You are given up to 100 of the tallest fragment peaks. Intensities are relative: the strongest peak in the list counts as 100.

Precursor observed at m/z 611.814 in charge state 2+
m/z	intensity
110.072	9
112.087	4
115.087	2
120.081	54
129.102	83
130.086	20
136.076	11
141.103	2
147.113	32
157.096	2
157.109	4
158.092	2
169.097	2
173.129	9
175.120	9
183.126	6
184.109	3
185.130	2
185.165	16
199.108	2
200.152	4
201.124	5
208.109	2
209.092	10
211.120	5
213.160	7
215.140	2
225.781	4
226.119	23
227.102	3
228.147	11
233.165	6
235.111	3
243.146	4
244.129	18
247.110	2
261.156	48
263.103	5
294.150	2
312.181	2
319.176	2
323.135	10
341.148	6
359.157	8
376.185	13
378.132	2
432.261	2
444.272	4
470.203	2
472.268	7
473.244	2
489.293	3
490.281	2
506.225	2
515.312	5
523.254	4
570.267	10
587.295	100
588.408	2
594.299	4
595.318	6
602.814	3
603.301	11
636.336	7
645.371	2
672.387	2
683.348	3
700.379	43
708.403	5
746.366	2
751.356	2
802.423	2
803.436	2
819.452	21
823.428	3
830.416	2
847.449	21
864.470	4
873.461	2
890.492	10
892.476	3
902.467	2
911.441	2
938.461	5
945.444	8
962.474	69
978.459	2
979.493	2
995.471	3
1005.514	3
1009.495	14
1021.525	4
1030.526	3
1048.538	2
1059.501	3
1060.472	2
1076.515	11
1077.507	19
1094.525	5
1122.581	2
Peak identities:
m/z 112.09: imm. R-NH3
m/z 120.08: imm. F
m/z 129.10: y1-H2O+
m/z 130.09: y1-NH3+
m/z 141.10: internal AP-CO
m/z 147.11: y1+
m/z 169.10: internal AP
m/z 200.15: a2+
m/z 211.12: b2-NH3+
m/z 228.15: b2+
m/z 243.15: y2-H2O+
m/z 244.13: y2-NH3+
m/z 261.16: y2+
m/z 263.10: internal FD
m/z 294.15: b5++
m/z 359.16: y3-NH3+
m/z 376.19: y3+
m/z 444.27: a4+
m/z 472.27: b4+
m/z 473.24: internal PFDL
m/z 506.23: y4-NH3+
m/z 523.25: y4+
m/z 570.27: b5-NH3+
m/z 587.30: b5+
m/z 602.81: p-H2O++
m/z 603.30: p-NH3++
m/z 636.34: y5+
m/z 672.39: a6+
m/z 683.35: b6-NH3+
m/z 700.38: b6+
m/z 751.36: y6+
m/z 819.45: a7+
m/z 830.42: b7-NH3+
m/z 847.45: b7+
m/z 945.44: b8-NH3+
m/z 962.47: b8+
m/z 978.46: y8-NH3+
m/z 1059.50: b9-NH3+
m/z 1076.52: b9+
Candidate sequences:
  RAPFDLFDNK (prob. 99%)
Modified residues: none | Elemental formula: C56H83N15O16 | Calculated monoisotopic mass: 1221.6142 Da | Matched intensity: 69% | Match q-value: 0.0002 | Observed mass: 1221.613 Da | Stretches of unproven order: R1-A2, P3-F4

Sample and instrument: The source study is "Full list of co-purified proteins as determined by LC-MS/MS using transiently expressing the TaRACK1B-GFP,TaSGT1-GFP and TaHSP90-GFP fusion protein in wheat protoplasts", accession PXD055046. The sample under study is from Triticum aestivum. Conditions of this sample: material: protoplasts; genotype: transient expression of TaSGT1-GFP; treatment: bait TaSGT1-GFP; time: 16 h after transfection; extract: immunoprecipitation eluate. Proteolysis was carried out with trypsin. Fragmentation = HCD.